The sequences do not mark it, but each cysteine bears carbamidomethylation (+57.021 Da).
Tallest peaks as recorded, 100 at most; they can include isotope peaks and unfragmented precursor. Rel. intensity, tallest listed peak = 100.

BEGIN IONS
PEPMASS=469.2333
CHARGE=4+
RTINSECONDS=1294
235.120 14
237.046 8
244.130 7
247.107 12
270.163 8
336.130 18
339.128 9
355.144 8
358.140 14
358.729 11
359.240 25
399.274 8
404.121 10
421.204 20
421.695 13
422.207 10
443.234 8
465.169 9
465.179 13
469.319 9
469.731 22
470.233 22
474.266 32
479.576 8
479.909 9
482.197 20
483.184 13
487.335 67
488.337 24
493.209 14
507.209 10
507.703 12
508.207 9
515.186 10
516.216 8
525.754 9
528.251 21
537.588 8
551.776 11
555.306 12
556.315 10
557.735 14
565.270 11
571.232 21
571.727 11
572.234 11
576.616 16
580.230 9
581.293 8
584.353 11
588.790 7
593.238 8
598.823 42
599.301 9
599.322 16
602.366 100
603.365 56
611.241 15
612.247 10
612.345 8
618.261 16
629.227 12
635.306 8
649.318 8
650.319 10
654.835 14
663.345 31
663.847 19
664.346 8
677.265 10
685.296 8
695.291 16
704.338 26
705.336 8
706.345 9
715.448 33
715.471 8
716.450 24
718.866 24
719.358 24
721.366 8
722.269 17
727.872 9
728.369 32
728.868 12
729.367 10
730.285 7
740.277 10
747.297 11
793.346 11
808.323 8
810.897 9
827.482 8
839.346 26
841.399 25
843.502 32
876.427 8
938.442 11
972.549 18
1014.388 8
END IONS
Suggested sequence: QQYEESHEQIDALRK (confidence 99%)
Modified residues: none; Intensity explained: 46%; Cleavages seen: 10 of 14; Measured neutral mass: 1872.904 Da
Marked peaks: 399.274 is y3-NH3, 482.197 is SHEQ internal, 483.184 is EESH internal, 487.335 is y4, 488.337 is y4 M+1, 507.209 is b8-H2O²⁺, 507.703 is b8-NH3²⁺, 508.207 is b8-NH3²⁺ M+1, 516.216 is b8²⁺, 555.306 is y9²⁺, 571.232 is b9-H2O²⁺, 576.616 is b14³⁺, 580.230 is b9²⁺, 584.353 is y5-H2O, 598.823 is y10²⁺, 599.322 is y10²⁺ M+1, 602.366 is y5, 603.365 is y5 M+1, 654.835 is y11-NH3²⁺, 663.345 is y11²⁺, 663.847 is y11²⁺ M+1, 664.346 is y11²⁺ M+2, 685.296 is b11-H2O²⁺, 715.448 is y6, 716.450 is y6 M+1, 718.866 is y12-H2O²⁺, 719.358 is y12-NH3²⁺, 727.872 is y12²⁺, 747.297 is b6-H2O, 843.502 is y7, 972.549 is y8, 1014.388 is b8-NH3

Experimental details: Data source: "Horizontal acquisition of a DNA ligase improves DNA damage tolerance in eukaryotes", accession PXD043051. This one is from Adineta vaga. Peptides were generated by digestion with trypsin. The instrument in this experiment was timsTOF Pro.